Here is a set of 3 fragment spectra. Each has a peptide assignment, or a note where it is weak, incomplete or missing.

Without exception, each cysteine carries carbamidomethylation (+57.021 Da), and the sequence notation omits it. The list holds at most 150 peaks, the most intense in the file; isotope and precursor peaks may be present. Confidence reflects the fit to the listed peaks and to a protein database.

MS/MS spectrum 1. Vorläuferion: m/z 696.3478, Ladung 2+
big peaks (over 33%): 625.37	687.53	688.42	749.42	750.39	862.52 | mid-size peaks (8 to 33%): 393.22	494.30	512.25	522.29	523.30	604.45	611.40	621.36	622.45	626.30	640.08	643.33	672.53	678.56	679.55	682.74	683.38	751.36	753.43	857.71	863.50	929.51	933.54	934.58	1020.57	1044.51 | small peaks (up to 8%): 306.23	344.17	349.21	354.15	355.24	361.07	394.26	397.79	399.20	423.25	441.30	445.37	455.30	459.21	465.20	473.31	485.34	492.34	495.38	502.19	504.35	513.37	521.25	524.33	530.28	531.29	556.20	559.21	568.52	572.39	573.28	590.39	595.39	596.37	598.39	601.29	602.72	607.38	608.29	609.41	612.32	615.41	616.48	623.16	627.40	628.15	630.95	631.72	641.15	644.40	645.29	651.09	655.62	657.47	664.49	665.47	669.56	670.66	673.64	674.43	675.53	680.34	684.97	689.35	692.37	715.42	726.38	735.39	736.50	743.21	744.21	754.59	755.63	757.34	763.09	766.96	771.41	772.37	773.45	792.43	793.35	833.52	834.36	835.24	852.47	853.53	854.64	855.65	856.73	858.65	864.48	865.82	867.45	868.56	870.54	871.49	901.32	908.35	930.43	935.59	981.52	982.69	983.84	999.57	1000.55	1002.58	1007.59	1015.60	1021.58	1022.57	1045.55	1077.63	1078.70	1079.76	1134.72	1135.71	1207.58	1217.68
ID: LGSGGSALGAVESMR
ID confidence: 0.99
Theoretical neutral mass: 1390.6875 Da; Protein: RNA-editing substrate-binding complex 6 protein domain-containing protein (CHLRE_09g386200v5, A0A2K3DCD9); Taxon: Chlamydomonas reinhardtii; Observed mass: 1390.681 Da; Residues the ladder does not order: S3-G4
Peak labels: 749.42 is y7 | 687.53 is prec-18^2 | 750.39 is y7 M+1 | 862.52 is y8 | 625.37 is b8-18 | 522.29 is y4 | 621.36 is y5 | 863.50 is y8 M+1 | 933.54 is y9 | 393.22 is y3 | 512.25 is b7-18 | 640.08 is y14^2 | 626.30 is b8-18 M+1 | 643.33 is b8 | 934.58 is y9 M+1 | 1020.57 is y10 | 753.43 is b10-18 | 523.30 is y4 M+1 | 611.40 is y13^2 | 622.45 is y5 M+1 | 530.28 is b7 | 1077.63 is y11 | 1021.58 is y10 M+1 | 441.30 is b6-18 | 999.57 is b12 | 852.47 is b11-18 | 870.54 is b11 | 771.41 is b10 | 394.26 is y3 M+1 | 513.37 is b7-18 M+1 | 1000.55 is b12 M+1 | 754.59 is b10-18 M+1 | 1078.70 is y11 M+1 | 853.53 is b11-18 M+1 | 692.37 is y6 | 871.49 is b11 M+1 | 981.52 is b12-18 | 306.23 is y2 | 531.29 is b7 M+1 | 772.37 is b10 M+1 | 1002.58 is y10-18 | 1217.68 is b14

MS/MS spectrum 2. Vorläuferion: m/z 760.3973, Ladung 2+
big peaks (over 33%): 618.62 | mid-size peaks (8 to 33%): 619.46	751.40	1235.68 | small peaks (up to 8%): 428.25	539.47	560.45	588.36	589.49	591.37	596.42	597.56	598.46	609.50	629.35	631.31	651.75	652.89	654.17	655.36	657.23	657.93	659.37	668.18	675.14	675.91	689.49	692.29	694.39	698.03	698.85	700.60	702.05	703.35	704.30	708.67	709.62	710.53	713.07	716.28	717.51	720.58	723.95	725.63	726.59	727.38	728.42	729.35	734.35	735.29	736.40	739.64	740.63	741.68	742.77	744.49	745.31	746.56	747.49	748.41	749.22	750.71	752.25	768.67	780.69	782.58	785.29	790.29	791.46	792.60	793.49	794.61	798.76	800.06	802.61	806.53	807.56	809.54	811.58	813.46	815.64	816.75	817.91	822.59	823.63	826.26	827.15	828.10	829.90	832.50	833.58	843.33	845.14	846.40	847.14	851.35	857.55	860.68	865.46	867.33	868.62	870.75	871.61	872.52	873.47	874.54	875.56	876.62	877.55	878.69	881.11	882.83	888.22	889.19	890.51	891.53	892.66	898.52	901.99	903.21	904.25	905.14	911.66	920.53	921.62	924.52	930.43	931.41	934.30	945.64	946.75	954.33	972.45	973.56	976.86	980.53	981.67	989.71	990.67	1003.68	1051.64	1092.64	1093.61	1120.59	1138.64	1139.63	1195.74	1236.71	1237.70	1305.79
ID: TLNVFLDEDLNVK
ID confidence: 0.70
Observed mass: 1518.780 Da
Peak labels: 751.40 is prec-18^2 | 1092.64 is y9 | 945.64 is y8 | 832.50 is y7 | 946.75 is y8 M+1 | 1093.61 is y9 M+1 | 833.58 is y7 M+1

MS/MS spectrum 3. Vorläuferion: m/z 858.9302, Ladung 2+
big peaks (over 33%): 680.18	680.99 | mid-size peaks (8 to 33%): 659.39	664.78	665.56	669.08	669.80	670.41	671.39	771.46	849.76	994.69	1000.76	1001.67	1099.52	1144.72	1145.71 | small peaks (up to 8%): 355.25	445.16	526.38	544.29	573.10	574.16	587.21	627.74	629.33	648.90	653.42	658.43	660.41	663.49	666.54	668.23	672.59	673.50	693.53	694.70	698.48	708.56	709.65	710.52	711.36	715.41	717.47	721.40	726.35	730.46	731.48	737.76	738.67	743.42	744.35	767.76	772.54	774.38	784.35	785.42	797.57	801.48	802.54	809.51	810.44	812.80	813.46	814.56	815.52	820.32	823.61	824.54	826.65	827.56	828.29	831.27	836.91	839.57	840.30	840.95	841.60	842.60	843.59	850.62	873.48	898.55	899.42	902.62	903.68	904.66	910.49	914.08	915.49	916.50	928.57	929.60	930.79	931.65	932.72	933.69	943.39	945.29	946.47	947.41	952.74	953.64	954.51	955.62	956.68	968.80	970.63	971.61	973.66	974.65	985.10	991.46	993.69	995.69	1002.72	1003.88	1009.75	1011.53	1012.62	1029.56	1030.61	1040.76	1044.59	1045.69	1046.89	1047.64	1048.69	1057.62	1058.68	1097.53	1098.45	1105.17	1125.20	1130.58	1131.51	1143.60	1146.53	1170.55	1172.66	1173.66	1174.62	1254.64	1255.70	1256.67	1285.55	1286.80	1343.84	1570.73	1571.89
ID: ISETLDDTATPQNAIK
ID confidence: 0.99
Theoretical neutral mass: 1715.8578 Da; Protein: Uncharacterized protein (CHLRE_09g393350v5, A8IZU4); Taxon: Chlamydomonas reinhardtii; Observed mass: 1715.846 Da; Residues the ladder does not order: S2-L5, Q12-K16
Peak labels: 670.41 is y6 | 771.46 is y7 | 1144.72 is b11 | 659.39 is b6 | 849.76 is prec-18^2 | 671.39 is y6 M+1 | 1145.71 is b11 M+1 | 1173.66 is y11 | 1047.64 is b10 | 842.60 is y8 | 1029.56 is b10-18 | 1174.62 is y11 M+1 | 772.54 is y7 M+1 | 1255.70 is b12-17 | 946.47 is b9 | 1030.61 is b10-18 M+1 | 1058.68 is y10 | 802.54 is y15^2 | 928.57 is b9-18 | 1254.64 is b12-18 | 660.41 is b6 M+1 | 843.59 is y8 M+1 | 774.38 is b7 | 1256.67 is b12-17 M+1 | 929.60 is b9-18 M+1 | 1048.69 is b10 M+1 | 947.41 is b9 M+1

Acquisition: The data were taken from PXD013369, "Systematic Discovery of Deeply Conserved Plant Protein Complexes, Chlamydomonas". The analysed material came from Chlamydomonas reinhardtii. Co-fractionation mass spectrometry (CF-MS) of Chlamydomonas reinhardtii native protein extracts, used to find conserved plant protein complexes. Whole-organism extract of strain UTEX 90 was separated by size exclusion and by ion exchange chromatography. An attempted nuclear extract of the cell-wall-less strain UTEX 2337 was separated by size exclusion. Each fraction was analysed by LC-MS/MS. Conditions of this sample: run type: fraction series; strain: UTEX 2337 (cell wall-less); material: whole cells; extract: nuclear extract (CelLytic PN kit); method: size exclusion fractionation (BioSep-SEC-s4000), Orbitrap Fusion; fraction: 34. Peptides were generated by digestion with trypsin. Fragments were measured at unit resolution, so match them within 0.5 m/z.